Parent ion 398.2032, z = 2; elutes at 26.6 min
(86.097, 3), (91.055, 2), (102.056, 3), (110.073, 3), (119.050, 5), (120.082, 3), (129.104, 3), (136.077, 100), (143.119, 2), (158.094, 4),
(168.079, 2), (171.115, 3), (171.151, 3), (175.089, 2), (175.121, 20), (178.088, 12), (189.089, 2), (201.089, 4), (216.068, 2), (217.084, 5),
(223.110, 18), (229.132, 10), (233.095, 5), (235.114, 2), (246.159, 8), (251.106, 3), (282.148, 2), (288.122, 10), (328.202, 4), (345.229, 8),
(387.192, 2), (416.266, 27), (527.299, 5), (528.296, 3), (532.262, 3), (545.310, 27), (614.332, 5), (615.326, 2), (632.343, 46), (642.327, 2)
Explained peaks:
ion	m/z
y1 +R	175.121
y2 +A	246.159
y3 +V	345.229
y4 +A	416.266
y5 +E	545.310
y6 +S	632.343
b2 +YS	251.106
y1-NH3	158.094
y2-NH3	229.132
y3-NH3	328.202
y5-H2O	527.299
y6-H2O	614.332
b2-H2O	233.095
a2	223.110
int. AV-CO	143.119
int. AV	171.115
int. SE-CO	189.089
int. EA	201.089
int. SE	217.084
int. SEA	288.122
int. SEAV	387.192
immonium E	102.056
immonium Y	136.077
Candidates: {"YSEAVAR": 0.99}
Modified residues: none
Precursor error: -0.5 ppm
Share of listed intensity explained: 86%
Cleavages seen: 6 of 6
Measured neutral mass: 794.392 Da

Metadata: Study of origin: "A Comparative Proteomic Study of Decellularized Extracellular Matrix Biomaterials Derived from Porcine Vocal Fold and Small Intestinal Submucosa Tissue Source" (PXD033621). Organism(s): Sus scrofa. The sample: material: small intestinal submucosa; treatment: decellularized (commercial). Proteins were cut into peptides with trypsin. MS instrument: Orbitrap Fusion.